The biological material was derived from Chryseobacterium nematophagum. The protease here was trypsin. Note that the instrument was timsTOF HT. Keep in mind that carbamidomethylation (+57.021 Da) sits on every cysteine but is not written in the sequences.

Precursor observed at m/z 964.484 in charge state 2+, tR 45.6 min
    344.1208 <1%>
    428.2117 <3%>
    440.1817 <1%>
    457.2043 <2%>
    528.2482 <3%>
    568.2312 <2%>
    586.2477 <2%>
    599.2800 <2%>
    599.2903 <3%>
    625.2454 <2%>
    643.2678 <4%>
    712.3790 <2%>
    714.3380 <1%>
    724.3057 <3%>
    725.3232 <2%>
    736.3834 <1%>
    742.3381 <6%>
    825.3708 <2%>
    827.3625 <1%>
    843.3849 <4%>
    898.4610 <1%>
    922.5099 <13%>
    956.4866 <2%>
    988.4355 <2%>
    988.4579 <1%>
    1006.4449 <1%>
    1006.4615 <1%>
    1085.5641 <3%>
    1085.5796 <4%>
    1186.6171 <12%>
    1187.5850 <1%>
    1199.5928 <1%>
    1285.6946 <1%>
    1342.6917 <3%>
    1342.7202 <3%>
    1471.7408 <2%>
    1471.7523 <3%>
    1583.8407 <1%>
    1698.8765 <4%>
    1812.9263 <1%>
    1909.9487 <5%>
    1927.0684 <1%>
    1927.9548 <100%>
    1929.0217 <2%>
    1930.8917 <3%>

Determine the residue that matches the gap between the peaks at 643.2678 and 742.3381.
Spacing 99.0703 -> valine (V), residue mass 99.0684.

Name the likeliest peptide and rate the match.
DNGGIEGVTYPLLADTHR
ID confidence: 99%

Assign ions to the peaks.
344.12,b4
440.18,b5-NH3
457.20,b5
528.25,y4
568.23,b6-H2O
586.25,b6
599.29,y5
643.27,b7
712.38,y6
714.34,a8
736.38,y13++
742.34,b8
825.37,b9-H2O
843.38,b9
898.46,y17-NH3++
922.51,y8
988.44,b10-H2O
1006.44,b10
1085.58,y9
1186.62,y10
1285.69,y11
1342.72,y12
1471.75,y13
1698.88,y16
1812.93,y17
1927.95,parent

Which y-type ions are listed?
y4, y5, y6, y8, y9, y10, y11, y12, y13, y16 and y17.

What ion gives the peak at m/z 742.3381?
m/z: 742.3381 | Ion: b8 | Description: the first 8 residues (DNGGIEGV), charge 1+